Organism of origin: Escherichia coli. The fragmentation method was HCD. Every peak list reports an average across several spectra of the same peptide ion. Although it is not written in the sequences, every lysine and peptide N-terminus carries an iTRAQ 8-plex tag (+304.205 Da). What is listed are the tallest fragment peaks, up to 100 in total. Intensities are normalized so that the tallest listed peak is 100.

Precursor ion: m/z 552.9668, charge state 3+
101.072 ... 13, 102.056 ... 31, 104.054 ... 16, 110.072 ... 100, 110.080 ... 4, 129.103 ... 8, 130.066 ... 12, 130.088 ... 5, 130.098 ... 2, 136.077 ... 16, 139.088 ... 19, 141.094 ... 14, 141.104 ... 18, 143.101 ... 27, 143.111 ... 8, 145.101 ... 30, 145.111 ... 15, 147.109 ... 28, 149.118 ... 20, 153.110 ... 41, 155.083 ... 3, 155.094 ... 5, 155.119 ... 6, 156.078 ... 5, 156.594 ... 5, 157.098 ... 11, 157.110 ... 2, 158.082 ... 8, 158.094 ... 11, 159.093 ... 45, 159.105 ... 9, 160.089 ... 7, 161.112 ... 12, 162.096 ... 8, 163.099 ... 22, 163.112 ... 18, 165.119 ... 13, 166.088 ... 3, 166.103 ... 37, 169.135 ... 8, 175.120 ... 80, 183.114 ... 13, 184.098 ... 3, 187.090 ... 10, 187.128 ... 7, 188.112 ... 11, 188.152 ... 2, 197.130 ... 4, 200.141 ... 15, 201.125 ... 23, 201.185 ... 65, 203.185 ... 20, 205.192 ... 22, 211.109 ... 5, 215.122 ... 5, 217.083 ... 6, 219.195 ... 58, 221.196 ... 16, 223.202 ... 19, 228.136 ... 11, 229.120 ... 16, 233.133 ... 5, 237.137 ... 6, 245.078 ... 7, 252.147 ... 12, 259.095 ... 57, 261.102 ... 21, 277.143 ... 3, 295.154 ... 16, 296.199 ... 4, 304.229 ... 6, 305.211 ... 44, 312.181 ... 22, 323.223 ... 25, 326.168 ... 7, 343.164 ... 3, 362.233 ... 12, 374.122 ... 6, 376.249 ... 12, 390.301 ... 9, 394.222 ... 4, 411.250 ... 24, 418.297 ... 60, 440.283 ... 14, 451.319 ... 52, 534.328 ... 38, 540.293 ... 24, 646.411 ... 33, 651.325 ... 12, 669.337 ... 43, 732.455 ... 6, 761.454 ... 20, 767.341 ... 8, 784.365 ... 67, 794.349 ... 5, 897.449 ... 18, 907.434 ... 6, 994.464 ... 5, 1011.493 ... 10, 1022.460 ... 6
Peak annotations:
175.120  y1
312.181  y2
156.594  y2++
411.250  y3
540.293  y4
669.337  y5
784.365  y6
897.449  y7
1011.493  y8
418.297  b1
646.411  b3
157.110  y1-H2O
158.094  y1-NH3
295.154  y2-NH3
394.222  y3-NH3
651.325  y5-H2O
326.168  y5-H2O++
767.341  y6-NH3
994.464  y8-NH3
390.301  a1
343.164  DIN internal
374.122  DEE internal
102.056  imm E
110.072  imm H
305.211  intact tag
Shortlist:
- LDINIDEEVHR [very strong, 99%]
Mods: only the fixed ones | Molecular formula: C64[13C]7H117N20[15N]O24 | Protein match: Acetyl-coenzyme A carboxylase carboxyl transferase subunit alpha (accA, P0ABD5) | Species: Escherichia coli | Residues whose order the peaks leave open: D2-I3